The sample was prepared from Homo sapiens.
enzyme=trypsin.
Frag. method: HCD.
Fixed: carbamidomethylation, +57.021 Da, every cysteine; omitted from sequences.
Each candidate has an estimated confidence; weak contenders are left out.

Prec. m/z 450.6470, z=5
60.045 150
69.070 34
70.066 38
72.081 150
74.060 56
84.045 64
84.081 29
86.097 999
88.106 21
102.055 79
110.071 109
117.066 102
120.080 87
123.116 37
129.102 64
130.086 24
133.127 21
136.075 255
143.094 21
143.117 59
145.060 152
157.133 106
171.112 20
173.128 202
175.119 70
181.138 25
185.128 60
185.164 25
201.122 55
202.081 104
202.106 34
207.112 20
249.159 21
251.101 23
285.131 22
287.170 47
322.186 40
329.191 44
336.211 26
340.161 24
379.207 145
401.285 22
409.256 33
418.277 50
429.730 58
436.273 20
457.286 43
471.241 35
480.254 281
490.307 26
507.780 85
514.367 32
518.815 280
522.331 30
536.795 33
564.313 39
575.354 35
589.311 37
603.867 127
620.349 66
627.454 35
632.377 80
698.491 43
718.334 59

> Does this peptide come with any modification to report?
None.

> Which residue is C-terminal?
R, that is, arginine.

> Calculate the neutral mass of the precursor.
Take the m/z, subtract 1.00728, multiply what remains by 5, and you get 2248.199 Da.

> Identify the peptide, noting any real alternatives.
1) SISRKDLVDYITTHYKGPR - 99%

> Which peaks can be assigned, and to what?
60.045 is a1 | 70.066 is Imm-P | 72.081 is Imm-V | 74.060 is Imm-T | 84.081 is Imm-K-NH3 | 86.097 is Imm-L/I | 110.071 is Imm-H | 136.075 is Imm-Y | 173.128 is a2 | 175.119 is y1 | 201.122 is b2 | 329.191 is y3 | 340.161 is int(TTH) | 379.207 is y6²⁺ | 429.730 is y7²⁺ | 457.286 is y4 | 480.254 is y8²⁺ | 507.780 is b9²⁺ | 536.795 is y9²⁺ | 589.311 is b10²⁺ | 620.349 is y5

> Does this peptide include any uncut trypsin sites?
Total missed: 3 (after R4, K5 and K16).

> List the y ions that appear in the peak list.
y1, y3, y4, y5, y6, y7, y8 and y9.

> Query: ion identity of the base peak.
m/z: 86.097 | Ion: Imm-L/I | Description: the immonium ion of leucine or isoleucine

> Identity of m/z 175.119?
At m/z 175.119: y1, corresponding to the last residue (R), charge 1+.